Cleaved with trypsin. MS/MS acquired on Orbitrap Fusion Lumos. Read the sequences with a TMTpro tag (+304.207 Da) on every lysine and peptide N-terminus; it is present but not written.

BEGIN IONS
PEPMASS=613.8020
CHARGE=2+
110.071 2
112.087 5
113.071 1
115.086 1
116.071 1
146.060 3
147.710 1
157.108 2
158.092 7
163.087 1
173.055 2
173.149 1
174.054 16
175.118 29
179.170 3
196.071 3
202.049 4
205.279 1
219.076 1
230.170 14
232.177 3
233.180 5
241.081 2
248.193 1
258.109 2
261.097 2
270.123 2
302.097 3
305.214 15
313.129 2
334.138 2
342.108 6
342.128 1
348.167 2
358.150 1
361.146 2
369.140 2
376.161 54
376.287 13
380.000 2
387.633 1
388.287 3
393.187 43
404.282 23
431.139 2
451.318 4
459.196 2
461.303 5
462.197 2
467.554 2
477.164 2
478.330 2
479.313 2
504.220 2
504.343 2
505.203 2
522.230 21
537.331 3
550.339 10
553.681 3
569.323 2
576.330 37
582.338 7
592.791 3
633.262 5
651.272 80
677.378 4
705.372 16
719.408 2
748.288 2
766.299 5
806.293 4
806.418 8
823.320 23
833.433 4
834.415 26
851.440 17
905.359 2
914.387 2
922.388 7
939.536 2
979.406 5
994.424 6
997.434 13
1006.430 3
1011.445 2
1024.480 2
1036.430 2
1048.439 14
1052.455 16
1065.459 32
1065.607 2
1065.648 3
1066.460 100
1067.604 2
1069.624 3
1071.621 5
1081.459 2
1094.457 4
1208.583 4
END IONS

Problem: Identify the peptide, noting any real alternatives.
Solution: VGDEEW(diox)R
Posterior probability: 90%

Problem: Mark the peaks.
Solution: 112.087 is R-17 immonium, 157.108 is y1-18, 158.092 is y1-17, 173.055 is GD internal, 175.118 is y1, 302.097 is GDE internal, 305.214 is whole tag, 376.161 is y2-17, 376.287 is a1, 393.187 is y2, 404.282 is b1, 431.139 is GDEE internal, 461.303 is b2, 477.164 is EEW(diox) internal, 504.220 is y3-18, 505.203 is y3-17, 522.230 is y3, 576.330 is b3, 633.262 is y4-18, 651.272 is y4, 677.378 is a4, 705.372 is b4, 748.288 is y5-18, 766.299 is y5, 806.293 is y6-17, 806.418 is a5, 823.320 is y6, 834.415 is b5

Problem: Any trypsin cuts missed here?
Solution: Zero.

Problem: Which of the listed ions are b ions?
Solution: b1, b2, b3, b4 and b5.

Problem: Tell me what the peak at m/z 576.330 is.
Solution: The peak at m/z 576.330 belongs to b3, i.e. the first 3 residues (VGD), charge 1+.

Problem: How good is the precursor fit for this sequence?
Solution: Calc. m/z 613.8023, error -0.4 ppm.